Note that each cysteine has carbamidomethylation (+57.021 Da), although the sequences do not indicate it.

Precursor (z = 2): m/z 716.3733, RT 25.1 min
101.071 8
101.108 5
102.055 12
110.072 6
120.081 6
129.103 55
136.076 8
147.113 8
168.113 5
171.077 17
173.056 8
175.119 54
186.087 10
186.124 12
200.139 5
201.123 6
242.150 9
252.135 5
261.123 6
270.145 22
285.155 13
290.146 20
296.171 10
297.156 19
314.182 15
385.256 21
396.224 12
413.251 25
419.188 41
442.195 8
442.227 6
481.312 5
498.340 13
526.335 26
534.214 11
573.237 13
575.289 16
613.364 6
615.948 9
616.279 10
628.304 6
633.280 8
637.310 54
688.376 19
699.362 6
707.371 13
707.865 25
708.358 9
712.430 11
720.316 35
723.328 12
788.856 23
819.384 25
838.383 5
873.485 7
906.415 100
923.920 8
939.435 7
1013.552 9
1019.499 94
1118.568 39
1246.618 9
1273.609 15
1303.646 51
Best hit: KGQVLSVTVDEEQ
Match confidence: high, 98%
Other possibilities: none
Chemical formula: C60H102N16O24; Theoretical neutral mass: 1430.7253 Da; Precursor mass error: +4.7 ppm; Intensity explained: 54%; Cleavages seen: 7 of 12; Observed mass: 1430.732 Da; Termini: one end was not made by the enzyme; Residues whose order the peaks leave open: T8-Q13
Ion assignments: {"imm. Q": 101.071, "a1+": 101.108, "imm. E": 102.055, "b2-H2O+": 168.113, "internal-GQ": 186.087, "b2+": 186.124, "internal-LS": 201.123, "internal-GQV": 285.155, "b3-H2O+": 296.171, "b3-NH3+": 297.156, "b3+": 314.182, "a4+": 385.256, "b4-NH3+": 396.224, "b4+": 413.251, "a5+": 498.340, "b5+": 526.335, "b6+": 613.364, "precursor-H2O++": 707.371, "precursor-NH3++": 707.865, "b7+": 712.430, "y6+": 720.316, "y7+": 819.384, "y8+": 906.415, "y9+": 1019.499, "y10+": 1118.568, "y11+": 1246.618, "y12+": 1303.646}

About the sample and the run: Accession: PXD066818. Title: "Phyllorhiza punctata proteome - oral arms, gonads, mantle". Sample conditions: organism: Phyllorhiza punctata; material: gonads; setting: aquarium-maintained adults. The digestion used trypsin. The data come from Q Exactive HF.